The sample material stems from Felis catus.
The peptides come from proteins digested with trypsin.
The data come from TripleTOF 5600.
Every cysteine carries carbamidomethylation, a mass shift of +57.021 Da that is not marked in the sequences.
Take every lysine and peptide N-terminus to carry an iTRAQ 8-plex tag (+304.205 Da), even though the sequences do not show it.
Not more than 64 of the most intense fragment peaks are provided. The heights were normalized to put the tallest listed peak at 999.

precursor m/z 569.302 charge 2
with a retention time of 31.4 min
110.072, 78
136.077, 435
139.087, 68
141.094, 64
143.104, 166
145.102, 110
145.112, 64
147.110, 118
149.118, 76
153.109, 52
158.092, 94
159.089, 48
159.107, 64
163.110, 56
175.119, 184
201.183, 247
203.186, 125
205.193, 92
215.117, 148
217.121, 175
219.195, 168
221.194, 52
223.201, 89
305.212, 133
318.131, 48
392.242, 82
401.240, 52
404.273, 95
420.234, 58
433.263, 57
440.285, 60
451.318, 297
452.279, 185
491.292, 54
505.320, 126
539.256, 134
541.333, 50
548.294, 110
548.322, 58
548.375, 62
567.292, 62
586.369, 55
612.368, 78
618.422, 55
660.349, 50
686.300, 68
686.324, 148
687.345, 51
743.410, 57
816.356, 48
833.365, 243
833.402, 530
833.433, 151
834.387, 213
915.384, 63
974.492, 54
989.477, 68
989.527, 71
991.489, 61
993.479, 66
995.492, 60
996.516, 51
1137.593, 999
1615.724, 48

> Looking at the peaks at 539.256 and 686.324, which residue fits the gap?
The gap amounts to 147.068; the matching residue is phenylalanine (F) at residue mass 147.068.

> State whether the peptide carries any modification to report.
No, nothing to report.

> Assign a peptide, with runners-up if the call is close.
FFSGYGR
Estimated confidence: very strong, 98%

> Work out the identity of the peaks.
y1+ (175.12), y5+ (539.26), y6+ (686.32), b1+ (452.28), b4+ (743.41), y1-NH3+ (158.09), y2-NH3+ (215.12), p+ (1137.59), Y immonium (136.08), cleaved tag (305.21)

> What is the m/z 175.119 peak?
m/z: 175.119 | Ion: y1+ | Description: the last residue (R), charge 1+

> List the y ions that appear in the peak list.
y1, y5 and y6.

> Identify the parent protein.
RRM domain-containing protein (SRSF6, A0ABI7YSI5), residues 21 to 27.

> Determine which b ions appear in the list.
b1 and b4.